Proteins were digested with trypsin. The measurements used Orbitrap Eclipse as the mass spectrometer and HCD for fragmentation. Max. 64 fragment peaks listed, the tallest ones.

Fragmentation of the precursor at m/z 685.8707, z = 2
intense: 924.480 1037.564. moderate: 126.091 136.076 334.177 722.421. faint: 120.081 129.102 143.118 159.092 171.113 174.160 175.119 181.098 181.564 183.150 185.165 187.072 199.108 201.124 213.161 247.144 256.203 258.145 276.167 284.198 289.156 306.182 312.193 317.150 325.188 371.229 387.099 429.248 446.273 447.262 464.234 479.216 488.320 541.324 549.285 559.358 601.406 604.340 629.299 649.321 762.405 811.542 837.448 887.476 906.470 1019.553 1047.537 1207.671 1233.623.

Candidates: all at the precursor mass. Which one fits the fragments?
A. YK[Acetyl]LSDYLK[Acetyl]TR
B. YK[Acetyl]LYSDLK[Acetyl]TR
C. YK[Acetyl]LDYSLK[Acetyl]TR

A fits best.

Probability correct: 0.90
Assigned peaks: 126.091 (imm K(ac)-NH3), 136.076 (imm Y), 143.118 (imm K(ac)), 175.119 (y1), 201.124 (internal-LS), 256.203 (internal-K[Acetyl]L-CO), 276.167 (y2), 284.198 (internal-K[Acetyl]L), 306.182 (a2), 317.150 (b2-NH3), 334.177 (b2), 371.229 (internal-K[Acetyl]LS), 429.248 (b3-H2O), 446.273 (y3), 447.262 (b3), 479.216 (internal-LSDY), 559.358 (y4), 604.340 (y9++), 649.321 (b5), 722.421 (y5), 837.448 (y6), 906.470 (y7-H2O), 924.480 (y7), 1019.553 (y8-H2O), 1037.564 (y8), 1207.671 (y9)